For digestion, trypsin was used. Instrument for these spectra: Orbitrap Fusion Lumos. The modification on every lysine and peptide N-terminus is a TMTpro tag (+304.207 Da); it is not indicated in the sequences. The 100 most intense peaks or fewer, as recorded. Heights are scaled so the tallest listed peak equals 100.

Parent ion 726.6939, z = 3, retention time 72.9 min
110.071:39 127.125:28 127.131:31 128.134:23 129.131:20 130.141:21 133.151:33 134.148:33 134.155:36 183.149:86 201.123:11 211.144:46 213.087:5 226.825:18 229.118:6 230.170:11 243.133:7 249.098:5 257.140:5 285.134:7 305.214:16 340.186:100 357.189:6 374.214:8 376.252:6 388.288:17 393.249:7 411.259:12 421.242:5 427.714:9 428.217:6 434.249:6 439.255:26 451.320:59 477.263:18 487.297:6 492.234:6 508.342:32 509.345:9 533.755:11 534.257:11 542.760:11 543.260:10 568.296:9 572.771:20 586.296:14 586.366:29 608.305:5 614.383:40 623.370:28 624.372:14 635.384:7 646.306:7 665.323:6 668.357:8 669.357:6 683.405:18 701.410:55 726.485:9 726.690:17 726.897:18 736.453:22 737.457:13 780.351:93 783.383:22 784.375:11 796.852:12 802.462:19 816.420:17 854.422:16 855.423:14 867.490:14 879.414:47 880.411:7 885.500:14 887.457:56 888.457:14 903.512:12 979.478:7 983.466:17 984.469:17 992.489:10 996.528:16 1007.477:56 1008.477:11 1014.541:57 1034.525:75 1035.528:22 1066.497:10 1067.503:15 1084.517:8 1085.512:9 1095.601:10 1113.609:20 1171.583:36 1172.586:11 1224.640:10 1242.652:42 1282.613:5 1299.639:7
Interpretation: GDMGDVQHFADDVIAQR, 90%
Modified residues: only the fixed ones | Elemental formula: C86[13C]7H145N25[15N]2O31S | Calculated monoisotopic mass: 2177.0496 Da | Precursor mass error: +4.7 ppm | Explained intensity: 44% | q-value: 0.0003 | Neutral mass: 2177.060 Da | Order not fixed by the main ion series: G1-D2, A15-R17
Assignments: imm. H 110.071 | reporter ion 127.125 | reporter ion 127.131 | reporter ion 128.134 | reporter ion 129.131 | reporter ion 130.141 | reporter ion 133.151 | reporter ion 134.148 | reporter ion 134.155 | whole tag 305.214 | y3-NH3 357.189 | y3 374.214 | b2 477.263 | y4 487.297 | b8^2 572.771 | y10^2 586.296 | y5 586.366 | b3 608.305 | b9^2 646.306 | b4 665.323 | precursor^3 726.690 | b5 780.351 | b12^2 796.852 | y7 816.420 | b6 879.414 | b6 M+1 880.411 | y8 887.457 | y8 M+1 888.457 | a7 979.478 | b7 1007.477 | b7 M+1 1008.477 | y9 1034.525 | y9 M+1 1035.528 | y10 1171.583 | y10 M+1 1172.586 | y11-NH3 1282.613 | y11 1299.639